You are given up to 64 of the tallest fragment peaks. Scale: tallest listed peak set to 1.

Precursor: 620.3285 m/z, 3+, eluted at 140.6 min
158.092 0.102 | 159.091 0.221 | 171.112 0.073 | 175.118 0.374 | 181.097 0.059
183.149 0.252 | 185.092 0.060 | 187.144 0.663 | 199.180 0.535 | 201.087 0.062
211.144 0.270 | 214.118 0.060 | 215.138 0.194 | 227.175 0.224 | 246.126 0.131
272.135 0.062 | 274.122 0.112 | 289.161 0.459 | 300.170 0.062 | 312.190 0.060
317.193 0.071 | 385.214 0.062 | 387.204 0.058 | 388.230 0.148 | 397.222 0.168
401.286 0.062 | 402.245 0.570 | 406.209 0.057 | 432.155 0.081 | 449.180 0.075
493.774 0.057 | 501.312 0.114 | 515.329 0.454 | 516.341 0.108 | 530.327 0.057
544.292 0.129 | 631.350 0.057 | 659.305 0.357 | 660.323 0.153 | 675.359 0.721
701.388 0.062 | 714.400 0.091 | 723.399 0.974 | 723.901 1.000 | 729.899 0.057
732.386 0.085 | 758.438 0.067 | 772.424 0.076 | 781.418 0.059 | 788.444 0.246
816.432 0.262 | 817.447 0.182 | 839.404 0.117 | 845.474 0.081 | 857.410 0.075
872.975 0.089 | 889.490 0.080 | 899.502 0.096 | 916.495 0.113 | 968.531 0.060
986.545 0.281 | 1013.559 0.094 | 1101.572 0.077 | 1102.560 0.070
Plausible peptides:
#1 TLPLWFDPTLC(+57.02)LIGGR (0.90)
PTMs: carbamidomethylation on C11
Precursor mass error: -9.4 ppm
Explained intensity: 56%
Bond coverage: 11 of 15
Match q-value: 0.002
Source protein: Aldehyde dehydrogenase family protein (SPO0097, Q5LWQ0)
Location: 2-17
Taxon: Ruegeria pomeroyi
Measured neutral mass: 1857.964 Da
Order not fixed by the main ion series: T1-L2, L4-F6
Labelled peaks: y1-NH3 158.09; immonium W 159.09; internal IG 171.11; y1 175.12; internal LP-CO 183.15; a2 187.14; internal LI-CO 199.18; internal LP 211.14; b2 215.14; internal LI 227.18; internal LC(+57.02)-CO 246.13; y3-NH3 272.14; internal LC(+57.02) 274.12; y3 289.16; internal LW 300.17; b3 312.19; internal LC(+57.02)L 387.20; internal PLW 397.22; y4 402.25; internal WFD 449.18; y9(2+) 493.77; y5 515.33; internal PLWF 544.29; y6 675.36; y7 788.44; y8 889.49; y9-H2O 968.53; y9 986.55; y10 1101.57

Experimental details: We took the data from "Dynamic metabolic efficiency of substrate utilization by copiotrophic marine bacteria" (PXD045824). Species in the dataset: Alteromonas macleodii and Ruegeria pomeroyi DSS-3. Sample conditions: strain: DSS-3; material: cells; medium: glucose + acetate. Enzymatic digestion was performed using trypsin. The experiment used Orbitrap Fusion as its mass spectrometer.